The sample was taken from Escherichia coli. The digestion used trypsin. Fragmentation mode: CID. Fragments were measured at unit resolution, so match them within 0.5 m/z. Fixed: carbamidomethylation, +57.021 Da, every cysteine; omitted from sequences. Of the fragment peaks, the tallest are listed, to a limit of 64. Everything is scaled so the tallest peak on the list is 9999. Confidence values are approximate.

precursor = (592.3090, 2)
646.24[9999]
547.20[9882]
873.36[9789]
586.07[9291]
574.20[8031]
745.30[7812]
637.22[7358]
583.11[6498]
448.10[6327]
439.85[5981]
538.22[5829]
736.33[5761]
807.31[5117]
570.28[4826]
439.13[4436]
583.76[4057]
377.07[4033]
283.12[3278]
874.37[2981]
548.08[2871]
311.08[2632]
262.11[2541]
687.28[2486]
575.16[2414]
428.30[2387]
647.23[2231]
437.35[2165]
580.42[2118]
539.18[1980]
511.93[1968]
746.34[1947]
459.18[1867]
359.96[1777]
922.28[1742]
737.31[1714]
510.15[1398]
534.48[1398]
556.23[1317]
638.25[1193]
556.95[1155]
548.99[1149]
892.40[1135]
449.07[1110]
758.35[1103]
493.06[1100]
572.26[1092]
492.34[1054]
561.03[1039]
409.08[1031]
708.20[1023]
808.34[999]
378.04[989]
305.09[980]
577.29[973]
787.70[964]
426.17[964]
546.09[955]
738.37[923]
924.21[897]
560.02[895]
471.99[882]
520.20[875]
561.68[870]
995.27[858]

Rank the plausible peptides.
#1 FYQVVVADSR (0.99)

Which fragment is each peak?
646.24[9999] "y6"
547.20[9882] "y5"
873.36[9789] "y8"
586.07[9291] "?"
574.20[8031] "?"
745.30[7812] "y7"
637.22[7358] "b5"
583.11[6498] "prec-H2O(2+)"
448.10[6327] "y4"
439.85[5981] "?"
538.22[5829] "b4"
736.33[5761] "b6"
807.31[5117] "b7"
570.28[4826] "?"
439.13[4436] "b3"
583.76[4057] "?"
377.07[4033] "y3"
283.12[3278] "a2"
874.37[2981] "y8 M+1"
548.08[2871] "y5 M+1"
311.08[2632] "b2"
262.11[2541] "y2"
687.28[2486] "?"
575.16[2414] "?"
428.30[2387] "?"
647.23[2231] "y6 M+1"
437.35[2165] "y8(2+)"
580.42[2118] "?"
539.18[1980] "b4 M+1"
511.93[1968] "?"
746.34[1947] "y7 M+1"
459.18[1867] "?"
359.96[1777] "?"
922.28[1742] "b8"
737.31[1714] "b6 M+1"
510.15[1398] "a4"
534.48[1398] "?"
556.23[1317] "?"
638.25[1193] "b5 M+1"
556.95[1155] "?"
548.99[1149] "?"
892.40[1135] "?"
449.07[1110] "y4 M+1"
758.35[1103] "?"
493.06[1100] "?"
572.26[1092] "?"
492.34[1054] "?"
561.03[1039] "?"
409.08[1031] "?"
708.20[1023] "?"
808.34[999] "b7 M+1"
378.04[989] "y3 M+1"
305.09[980] "?"
577.29[973] "?"
787.70[964] "?"
426.17[964] "?"
546.09[955] "?"
738.37[923] "?"
924.21[897] "?"
560.02[895] "?"
471.99[882] "?"
520.20[875] "b4-H2O"
561.68[870] "?"
995.27[858] "?"

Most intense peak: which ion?
m/z 646.24 is y6: the last 6 residues (VVADSR), charge 1+.